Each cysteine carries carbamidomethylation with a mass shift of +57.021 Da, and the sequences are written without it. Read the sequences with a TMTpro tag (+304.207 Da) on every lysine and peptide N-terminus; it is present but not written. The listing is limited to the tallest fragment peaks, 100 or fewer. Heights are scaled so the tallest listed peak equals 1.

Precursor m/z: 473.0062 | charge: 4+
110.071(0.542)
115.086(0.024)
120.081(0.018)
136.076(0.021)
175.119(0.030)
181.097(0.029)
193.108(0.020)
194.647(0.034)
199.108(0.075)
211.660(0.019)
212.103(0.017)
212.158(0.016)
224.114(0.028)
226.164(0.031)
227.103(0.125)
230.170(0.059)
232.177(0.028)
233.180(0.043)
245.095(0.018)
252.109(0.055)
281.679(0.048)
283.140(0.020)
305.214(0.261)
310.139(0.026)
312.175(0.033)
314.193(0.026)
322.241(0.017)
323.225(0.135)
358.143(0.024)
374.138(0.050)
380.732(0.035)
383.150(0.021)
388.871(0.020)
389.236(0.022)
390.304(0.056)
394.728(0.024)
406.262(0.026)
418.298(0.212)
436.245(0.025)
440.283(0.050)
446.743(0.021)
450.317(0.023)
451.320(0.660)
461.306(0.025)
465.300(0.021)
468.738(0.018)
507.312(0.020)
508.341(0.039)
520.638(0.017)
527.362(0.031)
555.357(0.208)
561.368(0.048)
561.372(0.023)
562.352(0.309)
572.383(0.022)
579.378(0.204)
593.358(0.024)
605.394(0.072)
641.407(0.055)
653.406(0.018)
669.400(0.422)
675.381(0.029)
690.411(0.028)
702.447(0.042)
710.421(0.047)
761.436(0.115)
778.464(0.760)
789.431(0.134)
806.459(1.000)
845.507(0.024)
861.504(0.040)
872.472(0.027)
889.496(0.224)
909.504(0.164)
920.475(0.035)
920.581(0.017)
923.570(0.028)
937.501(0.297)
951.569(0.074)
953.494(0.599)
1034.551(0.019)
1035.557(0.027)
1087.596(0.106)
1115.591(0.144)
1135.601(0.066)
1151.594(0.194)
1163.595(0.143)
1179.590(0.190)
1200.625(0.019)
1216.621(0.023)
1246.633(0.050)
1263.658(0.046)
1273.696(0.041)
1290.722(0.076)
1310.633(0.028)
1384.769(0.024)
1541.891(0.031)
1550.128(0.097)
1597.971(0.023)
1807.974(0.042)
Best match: IHNHM[Oxidation]PEMQK (leaning); alternatively IHNHMPEM[Oxidation]QK (doubtful)
These differ only in where the modification sits.
Protein match: OXA1L, mitochondrial inner membrane protein (Oxa1l, D3ZRH1); Position in protein: 230-239; Organism: Rattus norvegicus; Precursor neutral mass: 1887.996 Da
Marked peaks for the first candidate: imm H 110.07; int(PE-28) 199.11; int(HN-28) 224.11; y1^2 226.16; int(PE) 227.10; int(M[Oxidation]P) 245.10; int(HN) 252.11; y2-17^2 281.68; cleaved tag 305.21; int(PEM) 358.14; int(M[Oxidation]PE) 374.14; a1 390.30; b4-18^2 394.73; b1 418.30; y1 451.32; b5-17^2 468.74; a2 527.36; b2 555.36; y2-18 561.37; y2-17 562.35; y2 579.38; a3 641.41; b3 669.40; y3 710.42; a4 778.46; b4-17 789.43; b4 806.46; b5-64 889.50; b5 953.49; b7-64 1115.59; a7 1151.59; b7 1179.59; b8-64 1246.63; b8 1310.63

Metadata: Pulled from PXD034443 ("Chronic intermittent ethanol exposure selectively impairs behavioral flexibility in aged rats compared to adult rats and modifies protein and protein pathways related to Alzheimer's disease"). Species sampled: Rattus norvegicus. Experimental condition: material: hippocampus; time: aged (70 weeks old at start); tmt mix: ethanol gavage and water gavage rats; fraction: 6. Cleavage enzyme: trypsin. Analysis was carried out on Q Exactive HF.